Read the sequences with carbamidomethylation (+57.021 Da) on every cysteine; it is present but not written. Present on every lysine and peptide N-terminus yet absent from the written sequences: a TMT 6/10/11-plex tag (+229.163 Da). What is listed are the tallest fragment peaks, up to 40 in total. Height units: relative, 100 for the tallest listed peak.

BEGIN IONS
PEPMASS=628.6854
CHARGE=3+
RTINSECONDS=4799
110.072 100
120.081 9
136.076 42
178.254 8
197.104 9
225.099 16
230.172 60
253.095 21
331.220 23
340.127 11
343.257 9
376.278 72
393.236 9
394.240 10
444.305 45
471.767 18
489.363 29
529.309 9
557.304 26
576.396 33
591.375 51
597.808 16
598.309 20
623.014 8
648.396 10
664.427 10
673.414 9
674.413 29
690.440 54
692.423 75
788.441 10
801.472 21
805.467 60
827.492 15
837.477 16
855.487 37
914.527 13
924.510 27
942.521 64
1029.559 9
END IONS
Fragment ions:
376.278,y(1) +K
489.363,y(2) +I
576.396,y(3) +S
690.440,y(4) +N
805.467,y(5) +D
471.767,y(6)^2 +H
1029.559,y(7) +S
331.220,b(1) +T
444.305,b(2) +I
591.375,b(3) +F
692.423,b(4) +T
855.487,b(5) +Y
942.521,b(6) +S
597.808,b(8)^2 +HD
673.414,y(4)-NH3
788.441,y(5)-NH3
674.413,b(4)-H2O
837.477,b(5)-H2O
924.510,b(6)-H2O
664.427,a(4)
827.492,a(5)
914.527,a(6)
623.014,p-NH3^3
197.104,int SH-CO
225.099,int SH
253.095,int HD
340.127,int SHD
110.072,Imm-H
120.081,Imm-F
136.076,Imm-Y
230.172,whole tag
598.309,b(8)^2 M+1
Possible peptides:
- TIFTYSHDNSIK | 0.99
PTMs: only the fixed ones
Formula: C80[13C]8H136N18[15N]2O25
Intensity explained: 91%
Observed mass: 1883.034 Da

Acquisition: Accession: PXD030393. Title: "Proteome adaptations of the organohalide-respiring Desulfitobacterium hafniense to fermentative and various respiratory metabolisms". The material is from Desulfitobacterium hafniense DCB-2. Sample conditions: strain: DCB-2; material: cells; extract: OFF-Gel peptide fraction; fraction: 09. Proteins were digested with trypsin. Acquisition details: instrument Orbitrap Fusion Lumos, fragmentation HCD.